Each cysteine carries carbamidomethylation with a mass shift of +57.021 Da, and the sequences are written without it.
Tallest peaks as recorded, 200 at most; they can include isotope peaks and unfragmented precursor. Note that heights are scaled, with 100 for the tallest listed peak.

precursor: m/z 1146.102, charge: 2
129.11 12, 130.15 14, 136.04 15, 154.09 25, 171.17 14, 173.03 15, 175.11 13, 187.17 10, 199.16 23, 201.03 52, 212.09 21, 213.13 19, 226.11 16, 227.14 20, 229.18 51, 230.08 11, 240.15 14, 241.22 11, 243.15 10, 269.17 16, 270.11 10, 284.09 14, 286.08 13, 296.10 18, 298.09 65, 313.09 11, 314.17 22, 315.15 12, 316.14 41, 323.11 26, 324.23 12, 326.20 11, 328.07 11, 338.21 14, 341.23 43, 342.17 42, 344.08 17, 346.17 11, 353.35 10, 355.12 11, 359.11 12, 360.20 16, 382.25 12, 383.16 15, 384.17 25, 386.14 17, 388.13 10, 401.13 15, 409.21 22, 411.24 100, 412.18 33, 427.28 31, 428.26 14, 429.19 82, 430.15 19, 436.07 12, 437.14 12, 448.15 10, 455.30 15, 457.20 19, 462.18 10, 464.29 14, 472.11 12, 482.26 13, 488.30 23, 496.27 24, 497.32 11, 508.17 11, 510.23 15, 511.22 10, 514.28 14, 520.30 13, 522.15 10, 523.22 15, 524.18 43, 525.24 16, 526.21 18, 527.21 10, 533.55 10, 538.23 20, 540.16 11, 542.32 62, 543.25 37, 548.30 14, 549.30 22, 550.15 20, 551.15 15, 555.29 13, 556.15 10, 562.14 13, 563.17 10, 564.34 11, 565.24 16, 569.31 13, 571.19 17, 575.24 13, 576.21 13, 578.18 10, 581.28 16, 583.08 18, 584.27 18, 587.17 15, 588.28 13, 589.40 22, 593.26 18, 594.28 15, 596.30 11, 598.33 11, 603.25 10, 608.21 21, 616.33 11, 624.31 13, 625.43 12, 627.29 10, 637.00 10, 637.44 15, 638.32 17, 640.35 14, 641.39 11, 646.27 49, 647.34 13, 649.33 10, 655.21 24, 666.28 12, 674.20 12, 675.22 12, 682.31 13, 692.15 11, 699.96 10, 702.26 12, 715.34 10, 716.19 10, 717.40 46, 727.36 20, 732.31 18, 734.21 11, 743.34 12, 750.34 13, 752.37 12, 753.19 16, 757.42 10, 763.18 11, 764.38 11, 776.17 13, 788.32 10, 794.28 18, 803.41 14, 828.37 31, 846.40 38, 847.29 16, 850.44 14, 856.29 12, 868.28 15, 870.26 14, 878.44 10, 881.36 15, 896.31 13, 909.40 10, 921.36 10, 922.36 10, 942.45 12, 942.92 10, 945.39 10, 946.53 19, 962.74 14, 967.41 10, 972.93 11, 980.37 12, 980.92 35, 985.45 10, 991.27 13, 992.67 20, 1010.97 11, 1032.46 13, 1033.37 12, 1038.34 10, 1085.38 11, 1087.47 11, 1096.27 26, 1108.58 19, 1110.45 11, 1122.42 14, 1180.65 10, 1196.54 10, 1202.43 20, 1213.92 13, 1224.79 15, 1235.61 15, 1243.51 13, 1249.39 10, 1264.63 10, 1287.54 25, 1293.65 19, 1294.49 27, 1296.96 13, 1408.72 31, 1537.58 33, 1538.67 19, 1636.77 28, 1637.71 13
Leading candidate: DISLLLVEDGQYVEAGTEIVK
Reliability: high, 99%
Theoretical neutral mass: 2290.1944 Da; Share of listed intensity explained: 28%; Cleavages seen: 14 of 20; Observed mass: 2290.189 Da; Residues the ladder does not order: D1-I2, G10-Q11, Y12-V13, E18-K21
Fragment matches: 129.11 y1-H2O; 136.04 imm Y; 201.03 a2; 229.18 b2; 298.09 b3-H2O; 316.14 b3; 341.23 y3-H2O; 411.24 b4-H2O; 412.18 b4-H2O 13C; 429.19 b4; 430.15 b4 13C; 488.30 y4; 514.28 a5; 542.32 b5; 589.40 y5; 637.44 b6-H2O; 646.27 y6; 647.34 y6 13C; 717.40 y7; 846.40 y8; 847.29 y8 13C; 1108.58 y10; 1293.65 y12; 1408.72 y13; 1537.58 y14; 1538.67 y14 13C; 1636.77 y15; 1637.71 y15 13C

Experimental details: Species sampled: Trichodesmium erythraeum IMS101. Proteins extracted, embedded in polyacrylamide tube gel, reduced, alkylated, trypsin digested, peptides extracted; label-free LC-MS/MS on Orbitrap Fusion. Sample details: strain: IMS101. Digested with trypsin. Instrument of acquisition: Orbitrap Fusion. Fragment tolerance: 0.5 m/z.